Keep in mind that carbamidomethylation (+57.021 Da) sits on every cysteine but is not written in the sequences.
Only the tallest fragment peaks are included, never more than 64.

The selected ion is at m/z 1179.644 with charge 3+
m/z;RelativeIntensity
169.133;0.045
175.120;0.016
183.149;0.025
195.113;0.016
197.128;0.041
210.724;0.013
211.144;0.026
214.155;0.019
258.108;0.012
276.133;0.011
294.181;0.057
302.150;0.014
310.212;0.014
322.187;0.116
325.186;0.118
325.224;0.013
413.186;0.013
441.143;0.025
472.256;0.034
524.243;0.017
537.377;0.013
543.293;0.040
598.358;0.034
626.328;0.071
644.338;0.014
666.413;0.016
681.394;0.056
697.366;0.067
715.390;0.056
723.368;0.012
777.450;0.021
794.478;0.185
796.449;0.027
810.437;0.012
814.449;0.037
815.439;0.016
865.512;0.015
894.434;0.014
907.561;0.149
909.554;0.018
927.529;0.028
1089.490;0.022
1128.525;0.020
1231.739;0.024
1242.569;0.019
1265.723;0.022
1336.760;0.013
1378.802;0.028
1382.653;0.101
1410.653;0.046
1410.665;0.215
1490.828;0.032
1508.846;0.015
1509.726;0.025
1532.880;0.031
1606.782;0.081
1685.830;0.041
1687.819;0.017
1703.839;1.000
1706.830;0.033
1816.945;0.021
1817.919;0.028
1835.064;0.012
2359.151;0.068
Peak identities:
- y1 +R, 175.120
- y2 +F, 322.187
- y4 +SD, 524.243
- y7 +QLE, 894.434
- y9 +SF, 1128.525
- y10 +N, 1242.569
- y12 +PA, 1410.665
- y13 +V, 1509.726
- y14 +P, 1606.782
- y15 +P, 1703.839
- y16 +L, 1816.945
- b2 +IP, 211.144
- b3 +V, 310.212
- b5 +KV, 537.377
- b6 +E, 666.413
- b7 +Q, 794.478
- b8 +I, 907.561
- b11 +PVQ, 1231.739
- b12 +F, 1378.802
- y15-18, 1685.830
- b7-17, 777.450
- b12-17^2, 681.394
- b14-18, 1532.880
- a2, 183.149
- int(PV-28), 169.133
- int(PP), 195.113
- int(PV), 197.128
- int(EQ), 258.108
- int(QF), 276.133
- int(PPV), 294.181
- int(PVQ), 325.186
- int(PVK), 325.224
- int(PVQF), 472.256
- int(PVQFA), 543.293
- int(PVQFAT), 644.338
Candidate: IPVKVEQIPVQFATAVLPPVPANSFQLESDFR
Match confidence: 99%
Modifications: none | Elemental formula: C165H258N40O46 | Calculated mass: 3535.9079 Da | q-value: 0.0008 | Observed mass: 3535.910 Da

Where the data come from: The analysed material came from Cricetulus griseus. Experimental condition: strain: CHO cells; material: cells; extract: membrane fraction. The proteins had been digested by trypsin. The instrument in this experiment was Q Exactive HF. Fragments with a clear isotope pattern were recalculated as singly charged ions.